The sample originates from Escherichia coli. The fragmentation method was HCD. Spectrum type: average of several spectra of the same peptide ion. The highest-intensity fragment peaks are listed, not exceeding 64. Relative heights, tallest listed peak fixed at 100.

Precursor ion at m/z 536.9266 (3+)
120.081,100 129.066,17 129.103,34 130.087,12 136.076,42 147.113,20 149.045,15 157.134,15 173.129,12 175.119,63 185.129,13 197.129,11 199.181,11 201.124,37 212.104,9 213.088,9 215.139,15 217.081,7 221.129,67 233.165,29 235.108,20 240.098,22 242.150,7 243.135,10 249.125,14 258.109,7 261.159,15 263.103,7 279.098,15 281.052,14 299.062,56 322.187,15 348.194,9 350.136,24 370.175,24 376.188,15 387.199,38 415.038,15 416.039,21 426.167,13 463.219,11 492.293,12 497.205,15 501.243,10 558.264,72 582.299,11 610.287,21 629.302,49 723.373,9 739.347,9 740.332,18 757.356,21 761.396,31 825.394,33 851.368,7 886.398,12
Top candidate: IFDYALEQAGNPDR 99%
Intensity explained: 64%
Protein: Pyrimidine 5'-nucleotidase YjjG (yjjG, P0A8Y1)
Residues: 155-168
Order taken from the database: I1-F2, Y4-A5, P12-D13
Matched peaks:
* 120.081 = immonium F
* 558.264 = y5
* 175.119 = y1
* 629.302 = y6
* 136.076 = immonium Y
* 387.199 = y3
* 233.165 = a2
* 370.175 = y3-NH3
* 350.136 = int(DYA)
* 240.098 = int(EQ-H2O)
* 757.356 = y7
* 610.287 = b5
* 235.108 = int(YA)
* 740.332 = y7-NH3
* 129.066 = int(AG)
* 497.205 = int(FDYA)
* 157.134 = int(AL-CO)
* 215.139 = int(LE-CO)
* 376.188 = b3
* 279.098 = int(DY)
* 261.159 = b2
* 426.167 = int(FDY)
* 185.129 = int(AL)
* 886.398 = y8
* 582.299 = a5
* 463.219 = int(DYAL)
* 501.243 = y4
* 243.135 = int(LE)
* 212.104 = int(NP)
* 213.088 = int(PD)
* 348.194 = a3
* 723.373 = b6
* 739.347 = y7-H2O
* 263.103 = int(FD)
* 258.109 = int(EQ)